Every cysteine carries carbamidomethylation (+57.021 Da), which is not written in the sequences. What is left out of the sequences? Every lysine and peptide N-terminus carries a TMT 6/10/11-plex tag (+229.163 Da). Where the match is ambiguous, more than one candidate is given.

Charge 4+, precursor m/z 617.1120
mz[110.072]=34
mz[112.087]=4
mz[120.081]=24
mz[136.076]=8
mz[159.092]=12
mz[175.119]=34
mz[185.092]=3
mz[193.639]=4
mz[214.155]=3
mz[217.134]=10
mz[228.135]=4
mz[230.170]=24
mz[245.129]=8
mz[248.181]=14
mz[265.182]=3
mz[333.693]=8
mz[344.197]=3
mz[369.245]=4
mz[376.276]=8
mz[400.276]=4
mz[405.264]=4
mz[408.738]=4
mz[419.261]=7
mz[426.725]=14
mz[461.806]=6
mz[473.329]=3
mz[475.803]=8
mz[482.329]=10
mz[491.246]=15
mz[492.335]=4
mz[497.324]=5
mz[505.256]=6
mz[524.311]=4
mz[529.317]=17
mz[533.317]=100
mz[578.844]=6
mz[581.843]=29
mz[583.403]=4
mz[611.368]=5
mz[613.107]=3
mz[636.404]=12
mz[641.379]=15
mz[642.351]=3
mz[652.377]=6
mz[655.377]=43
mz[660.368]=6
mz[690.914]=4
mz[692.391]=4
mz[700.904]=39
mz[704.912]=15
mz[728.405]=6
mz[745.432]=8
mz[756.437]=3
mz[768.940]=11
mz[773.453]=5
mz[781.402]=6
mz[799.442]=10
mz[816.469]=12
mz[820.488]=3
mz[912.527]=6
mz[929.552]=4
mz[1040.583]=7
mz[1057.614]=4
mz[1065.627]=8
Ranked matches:
#1 RLPGPSLDPFVQIASEVVRR | 0.99
Modified residues: only the fixed ones; Elemental formula: C108[13C]4H186N31[15N]O30; Mass error: +2.9 ppm; Organism: Synechococcus elongatus
Fragment ions: immonium R-NH3 at 112.087; immonium F at 120.081; y1 at 175.119; internal-PS at 185.092; b1²⁺ at 193.639; internal-PF-CO at 217.134; internal-VQ at 228.135; whole tag at 230.170; internal-PF at 245.129; y4²⁺ at 265.182; internal-PFV at 344.197; y7²⁺ at 408.738; b6²⁺ at 419.261; b7²⁺ at 475.803; b2-NH3 at 482.329; b8-H2O²⁺ at 524.311; b8²⁺ at 533.317; y10²⁺ at 578.844; b9²⁺ at 581.843; b4-NH3 at 636.404; y5-NH3 at 641.379; y11²⁺ at 652.377; b10²⁺ at 655.377; y12-NH3²⁺ at 692.391; y12²⁺ at 700.904; b11²⁺ at 704.912; y6-NH3 at 728.405; y6 at 745.432; b12²⁺ at 768.940; y7-NH3 at 799.442; y7 at 816.469; b6-NH3 at 820.488; y8-NH3 at 912.527; y8 at 929.552; y19²⁺ at 1040.583; y9 at 1057.614; b8 at 1065.627

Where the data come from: Taxonomy: Synechococcus elongatus PCC 7942 = FACHB-805. Experimental condition: strain: PCC 7942; method: TMT labelling, nanoLC-MS/MS Q Exactive HF-X, HCD DDA; mixed conditions: uninduced, 2 h induced, 4 h induced degron system (3 replicates each). The protease here was trypsin.